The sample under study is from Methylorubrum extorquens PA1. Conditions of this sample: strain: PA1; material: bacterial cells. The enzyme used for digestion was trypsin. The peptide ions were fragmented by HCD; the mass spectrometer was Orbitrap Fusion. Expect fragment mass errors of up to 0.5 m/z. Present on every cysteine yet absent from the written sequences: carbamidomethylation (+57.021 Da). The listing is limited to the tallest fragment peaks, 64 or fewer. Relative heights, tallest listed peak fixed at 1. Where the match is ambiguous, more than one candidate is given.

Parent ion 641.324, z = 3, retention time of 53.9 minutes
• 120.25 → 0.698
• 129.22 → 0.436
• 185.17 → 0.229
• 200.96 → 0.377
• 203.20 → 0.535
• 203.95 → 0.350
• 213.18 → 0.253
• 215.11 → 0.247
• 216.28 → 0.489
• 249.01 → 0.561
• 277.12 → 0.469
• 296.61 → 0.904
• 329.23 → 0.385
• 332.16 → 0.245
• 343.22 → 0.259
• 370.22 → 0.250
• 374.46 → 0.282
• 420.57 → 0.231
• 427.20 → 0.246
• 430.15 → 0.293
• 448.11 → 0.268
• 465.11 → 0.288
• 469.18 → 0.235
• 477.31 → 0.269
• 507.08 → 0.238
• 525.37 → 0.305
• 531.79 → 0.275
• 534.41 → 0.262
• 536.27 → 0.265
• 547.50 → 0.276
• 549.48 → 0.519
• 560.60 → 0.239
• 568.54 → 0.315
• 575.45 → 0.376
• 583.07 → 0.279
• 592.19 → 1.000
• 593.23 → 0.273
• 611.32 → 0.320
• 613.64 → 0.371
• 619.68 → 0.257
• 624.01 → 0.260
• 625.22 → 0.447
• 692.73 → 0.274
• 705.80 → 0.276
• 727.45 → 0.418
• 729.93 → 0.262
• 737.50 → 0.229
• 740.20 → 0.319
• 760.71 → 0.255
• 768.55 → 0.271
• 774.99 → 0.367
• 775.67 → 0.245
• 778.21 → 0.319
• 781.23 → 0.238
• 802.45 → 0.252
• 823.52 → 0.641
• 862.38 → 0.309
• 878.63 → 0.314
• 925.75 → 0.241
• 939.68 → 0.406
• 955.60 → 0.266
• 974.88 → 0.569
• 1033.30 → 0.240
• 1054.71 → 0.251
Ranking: {"FEPGDEKEVSLVPYQGK": "90%"}
Theoretical neutral mass: 1920.9469 Da
Bonds covered: 5 of 16
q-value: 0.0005
Organism: Methylorubrum extorquens
Observed mass: 1920.950 Da
Order taken from the database: F1-E2, G4-K7, E8-V12, P13-Y14, Q15-K17
Assignments: 332.16 y(3), 592.19 y(5), 296.61 y(5)++, 560.60 y(10)++, 774.99 y(14)++, 823.52 y(15)++, 549.48 y(15)+++, 277.12 b(2), 737.50 y(13)-H2O++, 249.01 a(2), 593.23 y(5) iso1